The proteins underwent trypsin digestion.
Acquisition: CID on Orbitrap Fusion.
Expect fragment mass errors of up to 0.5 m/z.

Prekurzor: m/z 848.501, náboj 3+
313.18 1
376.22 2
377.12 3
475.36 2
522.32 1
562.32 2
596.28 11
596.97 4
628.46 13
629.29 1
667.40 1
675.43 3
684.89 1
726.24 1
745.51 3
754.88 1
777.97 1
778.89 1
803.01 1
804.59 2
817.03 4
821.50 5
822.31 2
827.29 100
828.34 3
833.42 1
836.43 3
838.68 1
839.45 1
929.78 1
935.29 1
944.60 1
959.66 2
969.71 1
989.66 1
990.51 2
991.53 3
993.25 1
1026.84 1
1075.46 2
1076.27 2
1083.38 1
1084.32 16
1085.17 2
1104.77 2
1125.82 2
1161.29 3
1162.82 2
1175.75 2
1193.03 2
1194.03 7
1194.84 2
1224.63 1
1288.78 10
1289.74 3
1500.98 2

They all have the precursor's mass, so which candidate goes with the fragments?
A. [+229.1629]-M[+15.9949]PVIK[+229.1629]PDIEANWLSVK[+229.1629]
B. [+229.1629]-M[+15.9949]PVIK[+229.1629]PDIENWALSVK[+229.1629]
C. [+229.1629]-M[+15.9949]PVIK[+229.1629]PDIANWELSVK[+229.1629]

Answer: C, [+229.1629]-M[+15.9949]PVIK[+229.1629]PDIANWELSVK[+229.1629].

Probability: 0.99
Annotated peaks: 376.22 -> y1; 377.12 -> b1; 475.36 -> y2; 628.46 -> b7^2; 675.43 -> y4; 804.59 -> y5; 991.53 -> b13^2; 1084.32 -> y15^2; 1288.78 -> y9; 1289.74 -> y9 13C